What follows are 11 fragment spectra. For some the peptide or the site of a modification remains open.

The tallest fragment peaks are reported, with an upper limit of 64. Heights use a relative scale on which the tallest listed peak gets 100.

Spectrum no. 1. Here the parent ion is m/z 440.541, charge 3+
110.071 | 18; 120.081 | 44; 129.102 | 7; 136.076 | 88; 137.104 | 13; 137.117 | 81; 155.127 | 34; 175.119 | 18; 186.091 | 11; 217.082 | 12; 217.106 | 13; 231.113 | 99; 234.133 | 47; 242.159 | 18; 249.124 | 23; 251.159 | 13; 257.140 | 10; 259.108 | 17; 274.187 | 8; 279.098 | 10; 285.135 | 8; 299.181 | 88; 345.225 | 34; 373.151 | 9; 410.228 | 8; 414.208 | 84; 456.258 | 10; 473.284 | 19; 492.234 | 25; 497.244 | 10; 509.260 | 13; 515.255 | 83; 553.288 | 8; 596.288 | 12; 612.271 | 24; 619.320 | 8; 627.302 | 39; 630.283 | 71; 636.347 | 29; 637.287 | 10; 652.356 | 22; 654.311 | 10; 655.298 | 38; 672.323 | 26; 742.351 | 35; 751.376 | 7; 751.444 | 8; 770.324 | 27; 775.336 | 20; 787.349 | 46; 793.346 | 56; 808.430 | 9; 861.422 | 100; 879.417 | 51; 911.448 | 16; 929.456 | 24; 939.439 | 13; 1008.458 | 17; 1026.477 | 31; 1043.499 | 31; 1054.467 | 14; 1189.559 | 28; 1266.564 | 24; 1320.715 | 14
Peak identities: 155.127 [y1 +K(+8)], 242.159 [y2 +S], 299.181 [y3 +G], 414.208 [y4 +D], 515.255 [y5 +T], 630.283 [y6 +D], 793.346 [y7 +Y], 929.456 [y8 +K(+8)], 1043.499 [y9 +N], 137.117 [y1-H2O], 497.244 [y5-H2O], 612.271 [y6-H2O], 775.336 [y7-H2O], 911.448 [y8-H2O], 1026.477 [y9-NH3], 259.108 [b2-H2O], 373.151 [b3-H2O], 509.260 [b4-H2O], 672.323 [b5-H2O], 787.349 [b6-H2O], 249.124 [a2], 217.082 [DT internal], 251.159 [NK(+8) internal], 279.098 [YD internal], 120.081 [imm. F], 136.076 [imm. Y]
Assignment: EFNK(+8)YDTDGSK(+8) 99%
Mods: a heavy SILAC label on K4 and a heavy SILAC label on K11
Chemical formula: C44[13C]12H82N10[15N]4O22
Order taken from the database: E1-F2

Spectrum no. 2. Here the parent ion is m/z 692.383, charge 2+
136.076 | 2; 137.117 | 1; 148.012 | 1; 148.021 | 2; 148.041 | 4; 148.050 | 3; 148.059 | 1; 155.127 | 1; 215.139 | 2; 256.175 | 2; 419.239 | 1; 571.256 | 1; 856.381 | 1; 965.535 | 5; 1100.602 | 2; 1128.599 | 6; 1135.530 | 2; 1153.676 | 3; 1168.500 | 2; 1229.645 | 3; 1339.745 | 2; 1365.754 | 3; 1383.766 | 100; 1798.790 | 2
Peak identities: 155.127 [y1 +K(+8)], 256.175 [y2 +T], 419.239 [y3 +Y], 1153.676 [y10], 965.535 [b9], 1128.599 [b10 +Y], 1229.645 [b11 +T], 137.117 [y1-H2O], 1100.602 [a10], 1383.766 [p], 136.076 [imm. Y]
Assignment: TETIR(+10)PASVYTK(+8) 85%
Mods: a heavy SILAC label on R5 and a heavy SILAC label on K12
Chemical formula: C48[13C]12H100N10[15N]6O20
Order taken from the database: T1-E2, T3-V9

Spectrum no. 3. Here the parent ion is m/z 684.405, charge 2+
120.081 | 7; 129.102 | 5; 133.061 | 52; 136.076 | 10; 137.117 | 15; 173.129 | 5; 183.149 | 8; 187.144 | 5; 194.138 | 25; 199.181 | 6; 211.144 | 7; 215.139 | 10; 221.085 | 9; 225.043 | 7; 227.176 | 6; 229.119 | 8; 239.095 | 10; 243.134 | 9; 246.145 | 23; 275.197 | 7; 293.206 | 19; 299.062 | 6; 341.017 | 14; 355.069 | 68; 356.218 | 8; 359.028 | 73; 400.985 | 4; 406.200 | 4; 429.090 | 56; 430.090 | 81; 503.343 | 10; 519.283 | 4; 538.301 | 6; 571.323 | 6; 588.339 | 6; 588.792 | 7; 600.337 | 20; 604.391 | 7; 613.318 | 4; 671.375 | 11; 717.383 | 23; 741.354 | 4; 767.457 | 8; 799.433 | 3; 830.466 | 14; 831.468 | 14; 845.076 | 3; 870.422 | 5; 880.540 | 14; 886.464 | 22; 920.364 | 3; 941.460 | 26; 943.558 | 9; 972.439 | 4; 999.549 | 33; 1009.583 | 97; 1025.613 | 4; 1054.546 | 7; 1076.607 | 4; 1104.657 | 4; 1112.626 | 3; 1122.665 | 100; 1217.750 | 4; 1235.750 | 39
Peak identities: 133.061 [y1 +N], 246.145 [y2 +L], 194.138 [b2 +GK(+8)], 293.206 [b3 +V], 503.343 [b5 +PI], 604.391 [b6 +T], 767.457 [b7 +Y], 880.540 [b8 +L], 1009.583 [b9 +E], 1122.665 [b10 +L], 1235.750 [b11 +L], 229.119 [y2-NH3], 275.197 [b3-H2O], 1104.657 [b10-H2O], 356.218 [LEL internal], 406.200 [YLE internal], 519.283 [YLEL internal], 588.339 [PITYL internal], 717.383 [PITYLE internal], 136.076 [imm. Y]
Assignment: GK(+8)VPITYLELLN 99%
Mods: a heavy SILAC label on K2
Chemical formula: C58[13C]6H106N12[15N]2O18
Order taken from the database: G1-K2, P4-I5

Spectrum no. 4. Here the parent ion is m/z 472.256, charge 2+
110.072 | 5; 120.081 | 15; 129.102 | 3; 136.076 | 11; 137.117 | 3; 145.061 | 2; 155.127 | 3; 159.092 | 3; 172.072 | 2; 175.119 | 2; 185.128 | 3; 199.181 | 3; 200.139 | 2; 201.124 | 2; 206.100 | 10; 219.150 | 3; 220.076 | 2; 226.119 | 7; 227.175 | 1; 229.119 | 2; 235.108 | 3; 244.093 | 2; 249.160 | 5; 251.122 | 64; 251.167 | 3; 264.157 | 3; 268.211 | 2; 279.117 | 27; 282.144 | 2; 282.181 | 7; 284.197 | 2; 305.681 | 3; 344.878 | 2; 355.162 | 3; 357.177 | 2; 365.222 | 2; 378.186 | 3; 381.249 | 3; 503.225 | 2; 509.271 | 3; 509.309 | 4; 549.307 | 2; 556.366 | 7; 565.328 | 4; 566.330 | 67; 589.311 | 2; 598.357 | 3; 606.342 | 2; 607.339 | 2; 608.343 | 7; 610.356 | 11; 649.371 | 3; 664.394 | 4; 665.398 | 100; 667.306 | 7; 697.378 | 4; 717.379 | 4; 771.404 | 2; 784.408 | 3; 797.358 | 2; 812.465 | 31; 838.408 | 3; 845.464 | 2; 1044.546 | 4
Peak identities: 185.128 [y1 +R(+10)], 282.181 [y2 +P], 381.249 [y3 +V], 509.309 [y4 +Q], 566.330 [y5 +G], 665.398 [y6 +V], 812.465 [y7 +F], 279.117 [b2 +MF], 378.186 [b3 +V], 549.307 [y5-NH3], 251.122 [a2], 120.081 [imm. F]
Assignment: MFVGQVPR(+10) 99%
Mods: a heavy SILAC label on R8
Chemical formula: C36[13C]6H68N8[15N]4O10S
Order taken from the database: none

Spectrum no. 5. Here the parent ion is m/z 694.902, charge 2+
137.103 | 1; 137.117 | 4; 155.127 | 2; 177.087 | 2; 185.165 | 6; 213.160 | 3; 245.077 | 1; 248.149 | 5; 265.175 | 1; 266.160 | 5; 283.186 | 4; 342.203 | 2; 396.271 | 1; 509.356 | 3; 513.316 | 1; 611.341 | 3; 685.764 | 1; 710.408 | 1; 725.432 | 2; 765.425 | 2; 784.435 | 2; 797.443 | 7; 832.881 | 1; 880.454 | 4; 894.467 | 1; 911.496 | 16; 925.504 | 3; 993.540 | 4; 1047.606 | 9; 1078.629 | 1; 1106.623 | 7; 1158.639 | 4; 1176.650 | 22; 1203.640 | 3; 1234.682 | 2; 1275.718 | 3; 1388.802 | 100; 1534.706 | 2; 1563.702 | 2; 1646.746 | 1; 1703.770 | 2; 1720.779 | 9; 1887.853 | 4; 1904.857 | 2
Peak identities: 155.127 [y1 +K(+8)], 283.186 [y2 +Q], 396.271 [y3 +I], 509.356 [y4 +L], 725.432 [y6 +TD], 911.496 [y8 +GE], 1047.606 [y9 +K(+8)], 1176.650 [y10 +E], 1275.718 [y11 +V], 213.160 [b2 +LV], 342.203 [b3 +E], 765.425 [b7], 880.454 [b8 +D], 993.540 [b9 +L], 1106.623 [b10 +I], 1234.682 [b11 +Q], 137.117 [y1-H2O], 265.175 [y2-H2O], 266.160 [y2-NH3], 894.467 [y8-NH3], 1158.639 [y10-H2O], 185.165 [a2], 1078.629 [a10], 1388.802 [p]
Assignment: LVEK(+8)GETDLIQK(+8) 99%
Mods: a heavy SILAC label on K4 and a heavy SILAC label on K12
Chemical formula: C48[13C]12H105N11[15N]4O21
Order taken from the database: G5-E6

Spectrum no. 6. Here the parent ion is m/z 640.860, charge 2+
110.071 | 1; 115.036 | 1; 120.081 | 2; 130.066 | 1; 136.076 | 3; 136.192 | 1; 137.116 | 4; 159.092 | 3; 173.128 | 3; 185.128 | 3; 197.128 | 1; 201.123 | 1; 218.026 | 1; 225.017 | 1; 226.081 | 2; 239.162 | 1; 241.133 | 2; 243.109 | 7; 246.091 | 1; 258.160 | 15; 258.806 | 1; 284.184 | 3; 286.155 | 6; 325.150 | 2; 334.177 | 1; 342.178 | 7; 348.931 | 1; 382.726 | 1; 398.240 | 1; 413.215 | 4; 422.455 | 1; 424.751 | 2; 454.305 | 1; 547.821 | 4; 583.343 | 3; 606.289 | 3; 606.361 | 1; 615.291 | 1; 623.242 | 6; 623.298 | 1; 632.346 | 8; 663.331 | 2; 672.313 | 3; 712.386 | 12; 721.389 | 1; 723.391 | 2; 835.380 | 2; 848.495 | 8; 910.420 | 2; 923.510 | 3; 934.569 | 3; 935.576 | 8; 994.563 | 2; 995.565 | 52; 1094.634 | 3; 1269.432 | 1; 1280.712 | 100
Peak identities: 185.128 [y1 +R(+10)], 454.305 [y4 +GVL], 583.343 [y5 +E], 712.386 [y6 +E], 848.495 [y7 +K(+8)], 424.751 [y7^2+], 995.565 [y8 +F], 1094.634 [y9 +V], 547.821 [y9^2+], 286.155 [b2 +WV], 258.160 [a2], 632.346 [p-NH3^2+], 1280.712 [p], 120.081 [imm. F], 159.092 [imm. W]
Assignment: WVFK(+8)EEGVLR(+10) 99%
Mods: a heavy SILAC label on K4 and a heavy SILAC label on R10
Chemical formula: C48[13C]12H91N9[15N]6O15
Order taken from the database: G7-L9

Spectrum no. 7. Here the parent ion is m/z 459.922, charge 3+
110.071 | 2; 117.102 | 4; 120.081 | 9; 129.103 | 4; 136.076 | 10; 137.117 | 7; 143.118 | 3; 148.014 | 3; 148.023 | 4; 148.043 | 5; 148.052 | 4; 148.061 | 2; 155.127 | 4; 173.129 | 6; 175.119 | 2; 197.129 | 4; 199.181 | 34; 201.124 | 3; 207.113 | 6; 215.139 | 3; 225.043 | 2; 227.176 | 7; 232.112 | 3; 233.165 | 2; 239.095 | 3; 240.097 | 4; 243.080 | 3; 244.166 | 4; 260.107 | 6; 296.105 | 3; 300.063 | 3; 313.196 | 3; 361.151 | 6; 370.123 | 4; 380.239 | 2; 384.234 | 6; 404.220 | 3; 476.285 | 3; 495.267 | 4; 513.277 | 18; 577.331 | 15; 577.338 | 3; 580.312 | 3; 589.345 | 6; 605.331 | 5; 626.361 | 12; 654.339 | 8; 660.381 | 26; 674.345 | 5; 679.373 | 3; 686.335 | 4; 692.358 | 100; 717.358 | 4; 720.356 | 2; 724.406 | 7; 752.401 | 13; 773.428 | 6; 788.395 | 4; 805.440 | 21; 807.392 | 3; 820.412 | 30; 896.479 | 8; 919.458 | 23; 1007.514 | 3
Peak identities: 155.127 [y1 +K(+8)], 313.196 [y3 +SA], 384.234 [y4 +A], 513.277 [y5 +E], 626.361 [y6 +I], 773.428 [y7 +F], 605.331 [b5], 752.401 [b6 +F], 137.117 [y1-H2O], 495.267 [y5-H2O], 577.338 [a5], 724.406 [a6], 110.071 [imm. H], 120.081 [imm. F]
Assignment: K(+8)HSMLFIEASAK(+8) 99%
Mods: a heavy SILAC label on K1 and a heavy SILAC label on K12
Chemical formula: C49[13C]12H100N12[15N]4O17S
Order taken from the database: K1-L5, S10-A11

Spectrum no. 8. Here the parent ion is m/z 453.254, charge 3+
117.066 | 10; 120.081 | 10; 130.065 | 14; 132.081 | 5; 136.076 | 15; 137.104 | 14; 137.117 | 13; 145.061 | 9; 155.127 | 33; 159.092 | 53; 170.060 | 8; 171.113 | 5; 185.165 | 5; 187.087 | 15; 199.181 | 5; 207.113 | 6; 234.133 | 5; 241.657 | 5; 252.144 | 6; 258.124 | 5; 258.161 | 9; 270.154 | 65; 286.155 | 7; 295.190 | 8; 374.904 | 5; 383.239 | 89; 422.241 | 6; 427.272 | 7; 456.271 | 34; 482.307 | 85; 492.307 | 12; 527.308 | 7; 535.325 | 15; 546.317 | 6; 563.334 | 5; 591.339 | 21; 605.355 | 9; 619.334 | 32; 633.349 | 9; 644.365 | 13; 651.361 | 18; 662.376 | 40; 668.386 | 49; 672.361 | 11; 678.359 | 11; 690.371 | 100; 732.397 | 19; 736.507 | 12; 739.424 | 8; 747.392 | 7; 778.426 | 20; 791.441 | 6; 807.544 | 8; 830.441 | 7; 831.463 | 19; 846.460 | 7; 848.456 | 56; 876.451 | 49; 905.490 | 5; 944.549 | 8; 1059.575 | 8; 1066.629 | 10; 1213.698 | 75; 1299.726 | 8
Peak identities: no ion series assigned
Assignment: unassigned

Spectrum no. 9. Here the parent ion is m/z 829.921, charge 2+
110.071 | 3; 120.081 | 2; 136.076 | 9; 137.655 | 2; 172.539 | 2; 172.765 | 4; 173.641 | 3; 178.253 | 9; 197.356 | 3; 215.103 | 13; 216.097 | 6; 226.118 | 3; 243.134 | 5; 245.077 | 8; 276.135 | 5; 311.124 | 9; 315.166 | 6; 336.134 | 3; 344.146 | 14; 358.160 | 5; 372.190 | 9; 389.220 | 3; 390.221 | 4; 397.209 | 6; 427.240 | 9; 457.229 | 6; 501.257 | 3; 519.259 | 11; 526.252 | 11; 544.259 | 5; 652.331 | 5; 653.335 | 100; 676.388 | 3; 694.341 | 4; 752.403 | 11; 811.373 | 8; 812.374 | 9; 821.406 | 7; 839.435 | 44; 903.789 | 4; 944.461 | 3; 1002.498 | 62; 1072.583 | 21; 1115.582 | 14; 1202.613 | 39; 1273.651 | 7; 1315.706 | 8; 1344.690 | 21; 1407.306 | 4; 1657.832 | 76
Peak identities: 427.240 [y4], 653.335 [y6 +PE], 752.403 [y7 +V], 839.435 [y8 +S], 1002.498 [y9 +Y], 1115.582 [y10 +L], 1202.613 [y11 +S], 1315.706 [y12 +L], 215.103 [b2 +VD], 344.146 [b3 +E], 457.229 [b4 +L], 544.259 [b5 +S], 526.252 [b5-H2O], 821.406 [p-NH3^2+], 216.097 [QS internal], 243.134 [EL internal], 245.077 [DE internal], 358.160 [DEL internal], 136.076 [imm. Y]
Assignment: VDELSLYSVPEGQSK(+8) 99%
Mods: a heavy SILAC label on K15
Chemical formula: C66[13C]6H115N15[15N]2O27
Order taken from the database: V1-D2, P10-E11, G12-K15

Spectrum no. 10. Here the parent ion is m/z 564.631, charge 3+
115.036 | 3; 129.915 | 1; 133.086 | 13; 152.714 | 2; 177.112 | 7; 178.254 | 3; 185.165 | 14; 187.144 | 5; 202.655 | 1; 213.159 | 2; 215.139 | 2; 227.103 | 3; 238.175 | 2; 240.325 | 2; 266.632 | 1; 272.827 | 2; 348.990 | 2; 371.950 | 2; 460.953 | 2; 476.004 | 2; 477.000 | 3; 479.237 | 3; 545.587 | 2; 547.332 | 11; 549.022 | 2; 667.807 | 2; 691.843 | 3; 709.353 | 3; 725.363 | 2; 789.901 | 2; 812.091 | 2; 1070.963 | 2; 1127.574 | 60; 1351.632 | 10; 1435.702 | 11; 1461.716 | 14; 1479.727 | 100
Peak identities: no ion series assigned
Assignment: no confident match

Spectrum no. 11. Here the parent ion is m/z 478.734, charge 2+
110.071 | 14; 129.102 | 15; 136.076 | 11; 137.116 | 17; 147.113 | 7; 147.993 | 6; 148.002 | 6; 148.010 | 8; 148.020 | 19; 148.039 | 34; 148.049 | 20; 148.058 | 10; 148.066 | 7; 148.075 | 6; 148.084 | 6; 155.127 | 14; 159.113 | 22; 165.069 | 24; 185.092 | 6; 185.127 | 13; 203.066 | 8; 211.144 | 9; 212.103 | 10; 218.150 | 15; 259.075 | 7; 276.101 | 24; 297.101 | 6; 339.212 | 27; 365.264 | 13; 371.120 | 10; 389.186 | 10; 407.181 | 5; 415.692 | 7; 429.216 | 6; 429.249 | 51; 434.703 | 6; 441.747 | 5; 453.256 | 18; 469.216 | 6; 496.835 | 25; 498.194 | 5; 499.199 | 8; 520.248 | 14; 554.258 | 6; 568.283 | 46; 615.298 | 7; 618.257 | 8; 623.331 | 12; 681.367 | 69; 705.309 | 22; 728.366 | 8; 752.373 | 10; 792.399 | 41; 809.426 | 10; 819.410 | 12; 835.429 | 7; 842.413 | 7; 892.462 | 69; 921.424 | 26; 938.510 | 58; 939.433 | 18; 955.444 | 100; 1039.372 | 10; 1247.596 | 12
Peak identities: 155.127 [y1 +K(+8)], 339.212 [y3 +PS], 453.256 [y4 +N], 568.283 [y5 +D], 681.367 [y6 +L], 809.426 [y7 +Q], 276.101 [b2 +M(ox)Q], 389.186 [b3 +L], 618.257 [b5 +DN], 137.116 [y1-H2O], 792.399 [y7-NH3], 212.103 [b2-CH4SO], 259.075 [b2-NH3], 554.258 [b5-CH4SO]
Assignment: M(ox)QLDNPSK(+8) 99%
Mods: oxidation on M1 and a heavy SILAC label on K8
Chemical formula: C32[13C]6H65N9[15N]2O15S
Order taken from the database: P6-S7

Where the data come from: In terms of species, the sample is from Homo sapiens. The peptides result from digestion with trypsin. Run on Orbitrap Fusion Lumos. Note that fragments of known charge are reported as if singly charged.